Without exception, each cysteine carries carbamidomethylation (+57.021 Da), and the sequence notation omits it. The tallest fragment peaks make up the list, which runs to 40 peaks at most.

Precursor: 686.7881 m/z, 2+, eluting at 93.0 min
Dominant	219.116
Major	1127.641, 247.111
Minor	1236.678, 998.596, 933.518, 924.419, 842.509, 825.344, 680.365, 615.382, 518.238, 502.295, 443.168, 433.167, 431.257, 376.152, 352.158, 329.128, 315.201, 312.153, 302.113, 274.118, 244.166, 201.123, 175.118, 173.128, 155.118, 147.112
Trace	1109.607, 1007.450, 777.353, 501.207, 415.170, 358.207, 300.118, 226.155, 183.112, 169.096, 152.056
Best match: DWM(+15.99)VTTAMMDR
Match confidence: 75%
Other contenders: DWMVTTAM(+15.99)MDR (5%); DWMVTTAMM(+15.99)DR (5%)
Too few site-determining ions to place the modification firmly.
Peak assignments, taking the likeliest candidate: 175.118: y1 | 274.118: a2 | 302.113: b2 | 825.344: y7 | 924.419: y8
Further peaks fit a co-eluting peptide: M(+15.99)VEGVNILANAVK (2+), giving 147.112: y1 | 247.111: b2 | 376.152: b3 | 502.295: y5 | 615.382: y6 | 842.509: y8 | 998.596: y10 | 1127.641: y11

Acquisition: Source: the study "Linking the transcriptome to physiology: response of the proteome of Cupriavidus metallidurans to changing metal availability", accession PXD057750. This sample is of Cupriavidus metallidurans CH34 origin. The sample: medium: Tris-buffered mineral salt medium with sodium gluconate. Proteins were digested with trypsin. For these measurements the instrument was Orbitrap Exploris 480 and fragmentation was done by HCD.